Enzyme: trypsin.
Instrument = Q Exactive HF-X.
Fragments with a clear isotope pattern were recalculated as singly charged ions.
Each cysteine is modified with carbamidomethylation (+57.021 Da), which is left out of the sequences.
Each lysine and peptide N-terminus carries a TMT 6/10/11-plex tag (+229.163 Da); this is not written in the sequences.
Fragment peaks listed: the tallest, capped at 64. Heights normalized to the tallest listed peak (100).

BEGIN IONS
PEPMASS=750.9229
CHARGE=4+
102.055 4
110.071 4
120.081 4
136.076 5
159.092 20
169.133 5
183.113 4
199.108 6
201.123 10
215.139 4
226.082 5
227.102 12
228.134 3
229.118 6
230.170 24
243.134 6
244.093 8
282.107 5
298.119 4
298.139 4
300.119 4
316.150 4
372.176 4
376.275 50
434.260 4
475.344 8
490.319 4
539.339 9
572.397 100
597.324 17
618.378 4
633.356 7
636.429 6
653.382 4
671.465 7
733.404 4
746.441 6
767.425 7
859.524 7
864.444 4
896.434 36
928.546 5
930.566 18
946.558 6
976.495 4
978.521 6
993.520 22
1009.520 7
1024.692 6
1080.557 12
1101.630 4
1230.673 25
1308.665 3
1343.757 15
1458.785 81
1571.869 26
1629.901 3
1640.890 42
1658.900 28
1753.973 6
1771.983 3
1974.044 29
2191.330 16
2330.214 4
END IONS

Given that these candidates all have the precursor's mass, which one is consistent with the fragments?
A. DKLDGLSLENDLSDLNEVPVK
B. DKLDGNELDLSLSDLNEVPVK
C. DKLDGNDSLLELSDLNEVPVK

B; DKLDGNELDLSLSDLNEVPVK.

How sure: very strong
Peak identities: 102.055 (imm(E)), 183.113 (LS-H2O internal), 201.123 (LS internal), 215.139 (EL-CO internal), 226.082 (NE-H2O internal), 228.134 (LN internal), 229.118 (LD internal), 230.170 (tag ion), 243.134 (EL internal), 244.093 (NE internal), 298.139 (DLS-H2O internal), 316.150 (DLS internal), 376.275 (y1+), 475.344 (y2+), 572.397 (y3+), 671.465 (y4+), 930.566 (b4+), 978.521 (b14-H2O++), 1101.630 (b6+), 1230.673 (b7+), 1343.757 (b8+), 1458.785 (b9+), 1571.869 (b10+), 1640.890 (b11-H2O+), 1658.900 (b11+), 1753.973 (b12-H2O+), 1771.983 (b12+), 1974.044 (b14+), 2330.214 (b17+)